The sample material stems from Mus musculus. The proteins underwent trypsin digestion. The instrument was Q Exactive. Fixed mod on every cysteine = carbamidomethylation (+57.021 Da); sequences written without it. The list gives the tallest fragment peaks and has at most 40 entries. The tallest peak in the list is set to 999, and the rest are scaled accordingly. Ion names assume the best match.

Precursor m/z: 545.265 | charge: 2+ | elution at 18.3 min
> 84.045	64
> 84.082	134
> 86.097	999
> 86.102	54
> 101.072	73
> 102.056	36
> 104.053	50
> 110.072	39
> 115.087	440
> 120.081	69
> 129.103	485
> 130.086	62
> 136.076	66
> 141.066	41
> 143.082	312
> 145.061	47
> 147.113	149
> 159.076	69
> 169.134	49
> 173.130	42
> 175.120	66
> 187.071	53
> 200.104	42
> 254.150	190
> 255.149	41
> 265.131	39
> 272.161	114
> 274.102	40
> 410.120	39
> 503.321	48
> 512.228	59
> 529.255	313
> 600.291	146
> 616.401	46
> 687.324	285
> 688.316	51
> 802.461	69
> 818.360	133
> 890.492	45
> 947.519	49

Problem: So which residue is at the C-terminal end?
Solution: Arginine, R.

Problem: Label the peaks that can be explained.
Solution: y(1) 175.120; y(4) 529.255; y(5) 600.291; y(6) 687.324; y(7) 818.360; b(2) 159.076; b(3) 272.161; y(4)-NH3 512.228; b(2)-H2O 141.066; b(3)-H2O 254.150; L/I immonium 86.097; M immonium 104.053

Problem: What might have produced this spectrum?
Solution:
1. ASLMSAPPCR: 99%
Further peaks fit a co-eluting peptide: AAGSGELGVTVK, 2+, precursor 544.80. Ions: b(2) 143.082; y(1) 147.113; b(3) 200.104; y(5) 503.321; y(6) 616.401; y(8) 802.461